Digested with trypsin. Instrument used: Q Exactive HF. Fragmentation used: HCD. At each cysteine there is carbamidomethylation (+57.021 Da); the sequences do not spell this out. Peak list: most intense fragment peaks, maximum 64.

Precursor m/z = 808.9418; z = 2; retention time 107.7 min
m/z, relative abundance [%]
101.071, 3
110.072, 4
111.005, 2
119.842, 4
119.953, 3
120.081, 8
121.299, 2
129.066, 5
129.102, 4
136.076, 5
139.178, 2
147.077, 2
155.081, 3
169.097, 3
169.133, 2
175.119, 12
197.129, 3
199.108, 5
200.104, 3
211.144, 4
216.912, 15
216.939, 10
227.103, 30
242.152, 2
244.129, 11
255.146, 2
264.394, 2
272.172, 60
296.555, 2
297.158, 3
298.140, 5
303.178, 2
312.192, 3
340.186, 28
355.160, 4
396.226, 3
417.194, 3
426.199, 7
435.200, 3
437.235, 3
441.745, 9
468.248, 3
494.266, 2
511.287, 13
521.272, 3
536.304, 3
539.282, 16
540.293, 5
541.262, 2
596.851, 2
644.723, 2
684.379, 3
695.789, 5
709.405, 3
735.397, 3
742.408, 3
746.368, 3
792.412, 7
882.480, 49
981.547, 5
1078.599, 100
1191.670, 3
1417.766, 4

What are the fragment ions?
y_1 +R: 175.119
y_3 +GA: 303.178
y_8: 684.379
y_10 +PT: 882.480
y_10++: 441.745
y_11 +V: 981.547
y_12 +P: 1078.599
y_15 +PEL: 1417.766
b_2 +GA: 129.066
b_3 +A: 200.104
b_4 +P: 297.158
b_5 +E: 426.199
b_6 +L: 539.282
b_8 +PV: 735.397
b_6-H2O: 521.272
a_2: 101.071
a_6: 511.287
GP internal: 155.081
AP internal: 169.097
PV-CO internal: 169.133
PV internal: 197.129
PT internal: 199.108
LP internal: 211.144
PE internal: 227.103
APE internal: 298.140
PEL internal: 340.186
PAVGA internal: 396.226
PELPV internal: 536.304

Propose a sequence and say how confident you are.
GAAPELPVPTGGPAVGAR
Match confidence: firm, 99%
Close rivals: none close

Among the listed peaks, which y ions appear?
y1, y3, y8, y10, y11, y12 and y15.

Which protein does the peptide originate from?
V-type proton ATPase subunit B, brain isoform (ATP6V1B2, P21281), residues 12 to 29.

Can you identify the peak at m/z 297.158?
m/z 297.158 is assigned as b_4, that is, the first 4 residues (GAAP), charge 1+.